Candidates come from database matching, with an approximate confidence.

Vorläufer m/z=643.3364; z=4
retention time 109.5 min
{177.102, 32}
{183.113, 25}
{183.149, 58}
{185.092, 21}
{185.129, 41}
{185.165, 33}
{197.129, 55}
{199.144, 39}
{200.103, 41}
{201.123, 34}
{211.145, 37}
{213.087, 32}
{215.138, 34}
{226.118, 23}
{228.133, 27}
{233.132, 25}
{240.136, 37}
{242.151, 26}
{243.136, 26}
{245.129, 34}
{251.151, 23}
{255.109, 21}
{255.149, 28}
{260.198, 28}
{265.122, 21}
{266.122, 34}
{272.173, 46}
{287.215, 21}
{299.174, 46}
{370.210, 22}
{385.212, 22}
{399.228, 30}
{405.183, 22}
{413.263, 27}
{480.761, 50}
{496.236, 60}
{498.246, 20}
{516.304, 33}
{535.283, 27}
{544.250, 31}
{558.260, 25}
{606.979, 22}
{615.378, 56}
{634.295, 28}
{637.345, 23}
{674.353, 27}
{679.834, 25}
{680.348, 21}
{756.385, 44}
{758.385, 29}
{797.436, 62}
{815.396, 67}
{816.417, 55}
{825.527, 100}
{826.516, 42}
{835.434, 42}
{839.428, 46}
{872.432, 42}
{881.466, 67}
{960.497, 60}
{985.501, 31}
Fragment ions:
516.30: y5
615.38: y6 +V
825.53: y8 +PI
413.26: y8 2+
266.12: b3 +GAH
496.24: b5 +MV
756.39: b7 +FI
985.50: b10 +TAG
201.12: y2-NH3
839.43: b8-H2O
200.10: int GAA
240.14: int AAP
299.17: int VAQ
370.21: int AQVA
Interpretation: GAHMVFITAGMGGGTGTGAAPIVAQVAK (probable)
Calculated monoisotopic mass: 2569.3145 Da
Precursor error: +0.8 ppm
Intensity explained: 28%
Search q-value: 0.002
Taxon: Cupriavidus metallidurans
Residues whose order the peaks leave open: G1-H3, M4-V5, F6-I7, T8-G10, M11-A20, P21-I22, A24-K28

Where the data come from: Sample: Cupriavidus metallidurans CH34. Sample conditions: medium: Tris-buffered mineral salt medium with sodium gluconate. Protein cleavage by trypsin. Precursors were fragmented using HCD; instrument: Orbitrap Exploris 480.